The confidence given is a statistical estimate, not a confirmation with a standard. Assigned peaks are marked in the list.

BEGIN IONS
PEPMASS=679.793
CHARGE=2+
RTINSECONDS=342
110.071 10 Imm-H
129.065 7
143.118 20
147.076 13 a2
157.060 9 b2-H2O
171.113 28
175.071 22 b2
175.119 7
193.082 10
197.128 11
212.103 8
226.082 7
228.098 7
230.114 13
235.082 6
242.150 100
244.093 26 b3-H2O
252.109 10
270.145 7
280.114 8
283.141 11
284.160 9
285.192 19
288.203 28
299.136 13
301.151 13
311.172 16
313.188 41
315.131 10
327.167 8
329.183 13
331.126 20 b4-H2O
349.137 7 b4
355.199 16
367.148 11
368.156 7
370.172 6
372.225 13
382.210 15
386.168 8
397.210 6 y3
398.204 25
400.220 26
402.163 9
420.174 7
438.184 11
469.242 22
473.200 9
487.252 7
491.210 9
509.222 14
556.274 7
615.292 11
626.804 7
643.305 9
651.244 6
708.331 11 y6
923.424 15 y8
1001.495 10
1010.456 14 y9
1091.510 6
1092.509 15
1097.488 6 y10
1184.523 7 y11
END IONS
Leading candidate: SSSSSSQSSHSYK [confident, 99%]
Monoisotopic mass: 1357.5746 Da; Protein: Thyroid hormone receptor-associated protein 3 (THRAP3, Q9Y2W1); Taxon: Homo sapiens; Residues the ladder does not order: S6-Q7, S8-H10, S11-K13

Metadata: This sample is of Homo sapiens origin. Sample conditions: strain: HEK293T; material: cells; genotype: overexpression of Flag-tagged Amuc_2172; treatment: bait: Flag-Amuc_2172; extract: anti-Flag immunoprecipitation. Enzymatic digestion was performed using trypsin. Spectra were acquired by HCD fragmentation; the instrument was Orbitrap Fusion Lumos.